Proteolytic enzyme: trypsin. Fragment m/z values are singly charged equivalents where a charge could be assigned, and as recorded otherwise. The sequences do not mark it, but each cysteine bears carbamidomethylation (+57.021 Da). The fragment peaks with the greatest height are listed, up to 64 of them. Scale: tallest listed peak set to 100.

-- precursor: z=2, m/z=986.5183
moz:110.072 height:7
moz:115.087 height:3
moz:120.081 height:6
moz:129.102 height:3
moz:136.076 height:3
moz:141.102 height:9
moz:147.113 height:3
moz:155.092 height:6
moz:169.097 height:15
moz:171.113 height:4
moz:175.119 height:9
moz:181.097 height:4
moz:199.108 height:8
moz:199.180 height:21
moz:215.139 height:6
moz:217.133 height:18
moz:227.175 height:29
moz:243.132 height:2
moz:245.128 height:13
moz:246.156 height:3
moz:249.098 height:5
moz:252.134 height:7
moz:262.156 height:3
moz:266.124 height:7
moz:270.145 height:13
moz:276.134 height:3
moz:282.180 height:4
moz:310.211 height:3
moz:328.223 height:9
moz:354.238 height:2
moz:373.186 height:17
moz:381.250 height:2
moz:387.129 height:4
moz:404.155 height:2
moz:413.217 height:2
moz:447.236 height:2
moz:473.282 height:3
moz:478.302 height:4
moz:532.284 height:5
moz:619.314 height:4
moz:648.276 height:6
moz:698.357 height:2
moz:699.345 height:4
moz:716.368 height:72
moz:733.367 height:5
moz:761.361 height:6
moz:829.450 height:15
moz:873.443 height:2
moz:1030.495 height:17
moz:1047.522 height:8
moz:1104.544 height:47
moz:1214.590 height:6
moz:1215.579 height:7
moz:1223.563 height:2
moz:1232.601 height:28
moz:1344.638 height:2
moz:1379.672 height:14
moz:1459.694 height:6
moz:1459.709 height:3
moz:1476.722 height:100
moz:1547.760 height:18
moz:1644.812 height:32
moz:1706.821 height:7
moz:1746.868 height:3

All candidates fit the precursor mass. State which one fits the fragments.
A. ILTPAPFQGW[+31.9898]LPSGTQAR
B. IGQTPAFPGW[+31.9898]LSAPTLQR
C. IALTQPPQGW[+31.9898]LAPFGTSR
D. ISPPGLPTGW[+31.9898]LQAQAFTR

Candidate A, ILTPAPFQGW[+31.9898]LPSGTQAR. The matched b and y ions number 15 for A, 2 for B, 2 for C and 1 for D.

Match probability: 90%
Annotated peaks: imm F 120.081; int. PA-CO 141.102; int. PA 169.097; int. TP-CO 171.113; y(1)+ 175.119; int. TP-H2O 181.097; int. TP 199.108; a(2)+ 199.180; int. LT 215.139; int. PF-CO 217.133; b(2)+ 227.175; int. PF 245.128; y(2)+ 246.156; int. TPA-H2O 252.134; int. TPA 270.145; int. FQ 276.134; b(3)-H2O+ 310.211; b(3)+ 328.223; int. PFQ 373.186; int. QGW[+31.9898] 404.155; int. PAPF 413.217; b(5)-H2O+ 478.302; y(5)+ 532.284; y(6)+ 619.314; int. PFQGW[+31.9898] 648.276; y(7)-H2O+ 698.357; y(7)-NH3+ 699.345; y(7)+ 716.368; int. PFQGW[+31.9898]L 761.361; y(8)+ 829.450; y(9)-NH3+ 1030.495; y(9)+ 1047.522; y(10)+ 1104.544; y(11)-H2O+ 1214.590; y(11)-NH3+ 1215.579; y(11)+ 1232.601; y(12)+ 1379.672; y(13)-NH3+ 1459.694; y(13)+ 1476.722; y(14)+ 1547.760; y(15)+ 1644.812